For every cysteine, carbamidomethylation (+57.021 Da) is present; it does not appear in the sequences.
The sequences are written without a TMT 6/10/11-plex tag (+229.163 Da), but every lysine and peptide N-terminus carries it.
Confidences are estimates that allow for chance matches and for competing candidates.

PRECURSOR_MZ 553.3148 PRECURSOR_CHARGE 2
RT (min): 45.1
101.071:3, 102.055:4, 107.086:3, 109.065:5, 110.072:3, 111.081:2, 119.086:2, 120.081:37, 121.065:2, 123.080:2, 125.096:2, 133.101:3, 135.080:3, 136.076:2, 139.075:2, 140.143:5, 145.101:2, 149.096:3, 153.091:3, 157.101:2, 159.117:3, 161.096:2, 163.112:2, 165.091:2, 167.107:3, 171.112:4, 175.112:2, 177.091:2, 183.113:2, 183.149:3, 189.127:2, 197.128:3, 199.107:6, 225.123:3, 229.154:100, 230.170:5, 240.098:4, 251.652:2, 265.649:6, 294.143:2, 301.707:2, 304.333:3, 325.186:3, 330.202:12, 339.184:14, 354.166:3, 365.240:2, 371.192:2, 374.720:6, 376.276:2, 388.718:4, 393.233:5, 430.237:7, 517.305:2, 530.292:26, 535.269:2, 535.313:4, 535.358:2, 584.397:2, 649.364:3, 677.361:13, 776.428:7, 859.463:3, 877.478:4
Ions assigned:
y2: 229.15
y3: 330.20
b1: 393.23
b2: 530.29
b3: 677.36
b4: 776.43
b4++: 388.72
b5: 877.48
b5-H2O: 859.46
b5-H2O++: 430.24
a1: 365.24
a3: 649.36
int(TP-CO): 171.11
int(TP): 199.11
imm(H): 110.07
imm(F): 120.08
imm(Y): 136.08
intact tag: 230.17
Proposed sequence: YHFVTPL
P(correct): 0.90
Mods: only the fixed ones
Error: -1.8 ppm
Explained intensity: 64%
Bond coverage: 5 of 6
Peptide ends: one end was not made by the enzyme
Residues whose order the peaks leave open: P6-L7

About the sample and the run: Species sampled: Homo sapiens. Sample details: material: blood plasma; extract: HILIC-enriched N-glycopeptides, deglycosylated with PNGase F; mixed groups: stage I lung adenocarcinoma and healthy controls. The proteins had been digested by trypsin. Setup: Q Exactive HF, HCD.